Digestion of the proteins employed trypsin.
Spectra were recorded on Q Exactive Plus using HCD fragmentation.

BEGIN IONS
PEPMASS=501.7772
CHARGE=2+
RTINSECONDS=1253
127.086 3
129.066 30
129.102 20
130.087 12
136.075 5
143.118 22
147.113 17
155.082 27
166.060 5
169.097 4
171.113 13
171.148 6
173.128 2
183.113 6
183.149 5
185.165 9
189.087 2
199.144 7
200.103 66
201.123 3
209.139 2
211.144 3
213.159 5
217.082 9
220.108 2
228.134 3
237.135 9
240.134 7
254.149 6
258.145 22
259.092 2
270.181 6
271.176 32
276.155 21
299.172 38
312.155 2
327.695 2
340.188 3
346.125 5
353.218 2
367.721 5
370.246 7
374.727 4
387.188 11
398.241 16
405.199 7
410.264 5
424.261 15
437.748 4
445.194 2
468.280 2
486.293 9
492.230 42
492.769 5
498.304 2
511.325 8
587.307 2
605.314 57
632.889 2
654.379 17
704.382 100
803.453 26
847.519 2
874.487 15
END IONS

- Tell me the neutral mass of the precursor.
  Taking the proton mass 1.00728 off the m/z and then multiplying by 2 gives 1001.540 Da.

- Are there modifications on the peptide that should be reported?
  No reportable modification.

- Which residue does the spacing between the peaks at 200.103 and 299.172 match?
  A difference of 99.069 is observed; it matches valine (V), residue mass 99.068.

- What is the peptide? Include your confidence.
  GAAVVISEEK - 0.99

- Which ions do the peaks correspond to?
  147.11 [y1], 276.16 [y2], 405.20 [y3], 492.23 [y4], 605.31 [y5], 704.38 [y6], 803.45 [y7], 874.49 [y8], 437.75 [y8^2], 129.07 [b2], 200.10 [b3], 299.17 [b4], 398.24 [b5], 511.33 [b6], 129.10 [y1-H2O], 130.09 [y1-NH3], 258.15 [y2-H2O], 387.19 [y3-H2O], 587.31 [y5-H2O], 271.18 [a4], 370.25 [a5], 492.77 [precursor-H2O^2], 143.12 [int(AV-CO)], 171.11 [int(AV)], 171.15 [int(VV-CO)], 173.13 [int(IS-CO)], 183.11 [int(IS-H2O)], 185.17 [int(VI-CO)], 189.09 [int(SE-CO)], 199.14 [int(VV)], 201.12 [int(IS)], 213.16 [int(VI)], 217.08 [int(SE)], 259.09 [int(EE)], 270.18 [int(AVV)], 346.13 [int(SEE)]

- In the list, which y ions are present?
  y1, y2, y3, y4, y5, y6, y7 and y8.

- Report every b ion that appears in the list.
  b2, b3, b4, b5 and b6.